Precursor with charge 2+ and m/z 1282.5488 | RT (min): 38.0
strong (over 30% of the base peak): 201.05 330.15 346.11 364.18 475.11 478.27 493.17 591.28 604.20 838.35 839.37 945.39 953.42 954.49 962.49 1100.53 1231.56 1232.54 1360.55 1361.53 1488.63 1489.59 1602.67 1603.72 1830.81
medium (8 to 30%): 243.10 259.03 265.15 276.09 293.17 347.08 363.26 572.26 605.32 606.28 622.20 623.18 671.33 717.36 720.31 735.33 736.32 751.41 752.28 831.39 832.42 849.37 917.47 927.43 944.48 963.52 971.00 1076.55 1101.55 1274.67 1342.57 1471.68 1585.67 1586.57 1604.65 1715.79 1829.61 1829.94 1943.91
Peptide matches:
- EYAEELNLNQEMFDSC(cam)LDSEK, 0.99
PTMs: carbamidomethylation on C16
Molecular formula: C107H162N26O43S2
Calculated monoisotopic mass: 2563.0731 Da
Mass error: +3.9 ppm
Explained intensity: 75%
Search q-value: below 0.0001
Protein's organism: Nitrosopumilus maritimus
Precursor neutral mass: 2563.083 Da
Stretches of unproven order: E1-Y2, E20-K21
Ion assignments:
- 1231.56: y10+
- 1100.53: y9+
- 838.35: y7+
- 953.42: y8+
- 1602.67: y13+
- 1360.55: y11+
- 1603.72: y13+ iso1
- 493.17: b4+
- 1361.53: y11+ iso1
- 591.28: y5+
- 962.49: b8+
- 839.37: y7+ iso1
- 604.20: b5-H2O+
- 478.27: y4+
- 1232.54: y10+ iso1
- 945.39: b8-NH3+
- 475.11: b4-H2O+
- 1488.63: y12+
- 364.18: b3+
- 1489.59: y12+ iso1
- 954.49: y8+ iso1
- 1715.79: y14+
- 735.33: b6+
- 363.26: y3+
- 1471.68: y12-NH3+
- 717.36: b6-H2O+
- 1101.55: y9+ iso1
- 622.20: b5+
- 944.48: b8-H2O+
- 1342.57: y11-H2O+
- 1829.94: y15+
- 831.39: b7-H2O+
- 1586.57: y13-NH3+ iso1
- 265.15: a2+
- 605.32: b5-H2O+ iso1
- 1076.55: b9+
- 276.09: y2+
- 963.52: b8+ iso1
- 293.17: b2+
- 1585.67: y13-NH3+
- 751.41: y6+
- 849.37: b7+

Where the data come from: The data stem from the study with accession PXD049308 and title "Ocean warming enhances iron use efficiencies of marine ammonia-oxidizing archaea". Taxonomy: Nitrosopumilus maritimus SCM1. Recorded for this sample: strain: SCM1; material: whole cells; medium: trace metal clean medium with 1 mM ammonia. Protease used: trypsin. Mass spectrometer used: Orbitrap Fusion. Fragment masses are of low resolution, good to about 0.5 m/z.